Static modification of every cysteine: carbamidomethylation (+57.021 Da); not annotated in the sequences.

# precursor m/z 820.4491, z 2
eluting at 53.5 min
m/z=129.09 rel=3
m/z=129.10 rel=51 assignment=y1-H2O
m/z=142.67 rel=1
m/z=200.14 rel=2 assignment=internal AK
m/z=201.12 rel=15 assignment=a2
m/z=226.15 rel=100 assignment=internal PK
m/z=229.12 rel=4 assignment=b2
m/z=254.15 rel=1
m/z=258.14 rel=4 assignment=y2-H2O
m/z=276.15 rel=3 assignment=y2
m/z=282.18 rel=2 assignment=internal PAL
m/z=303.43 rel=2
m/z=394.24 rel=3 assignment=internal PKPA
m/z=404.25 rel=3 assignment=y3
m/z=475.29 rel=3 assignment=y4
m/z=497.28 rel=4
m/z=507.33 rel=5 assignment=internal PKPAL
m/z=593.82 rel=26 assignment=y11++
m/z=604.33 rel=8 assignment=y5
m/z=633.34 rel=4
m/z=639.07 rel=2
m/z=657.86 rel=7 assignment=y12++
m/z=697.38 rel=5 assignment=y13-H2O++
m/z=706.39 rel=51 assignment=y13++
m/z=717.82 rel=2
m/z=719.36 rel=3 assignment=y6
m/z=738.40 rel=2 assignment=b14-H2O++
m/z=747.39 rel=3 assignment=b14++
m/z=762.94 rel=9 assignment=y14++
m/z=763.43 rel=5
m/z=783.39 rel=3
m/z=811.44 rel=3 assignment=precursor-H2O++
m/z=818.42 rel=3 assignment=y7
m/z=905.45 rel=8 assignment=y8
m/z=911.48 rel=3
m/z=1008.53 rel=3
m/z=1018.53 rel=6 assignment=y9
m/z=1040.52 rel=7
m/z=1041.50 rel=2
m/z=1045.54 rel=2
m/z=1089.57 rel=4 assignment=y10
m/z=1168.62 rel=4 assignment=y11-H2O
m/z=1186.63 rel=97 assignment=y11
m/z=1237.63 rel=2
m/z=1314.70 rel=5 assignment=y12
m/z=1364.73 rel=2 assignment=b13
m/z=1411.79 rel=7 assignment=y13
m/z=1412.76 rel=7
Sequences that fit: {"DIPKPALSVDEAKEK": "99%"}
PTMs: none
Chemical formula: C72H122N18O25
Precursor mass error: +0.5 ppm
Bond coverage: 14 of 14
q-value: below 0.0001
Source protein: Spore membrane component (BATR1942_09340, A0ABM5LYI6)
Protein positions: 371-385
Precursor neutral mass: 1638.884 Da
Residues the ladder does not order: none

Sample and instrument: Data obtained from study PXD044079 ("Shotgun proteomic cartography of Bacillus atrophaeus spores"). The sample material stems from Bacillus atrophaeus ATCC 9372. Shotgun proteomics was used to catalogue the proteome of Bacillus atrophaeus spores, a biological indicator used to test decontamination procedures. Four spore protein samples were analysed. Recorded for this sample: strain: ATCC 9372; material: spores; extract: SDS-PAGE single band, trypsin digest. Protease: trypsin. What were the spectra measured on? Q Exactive HF.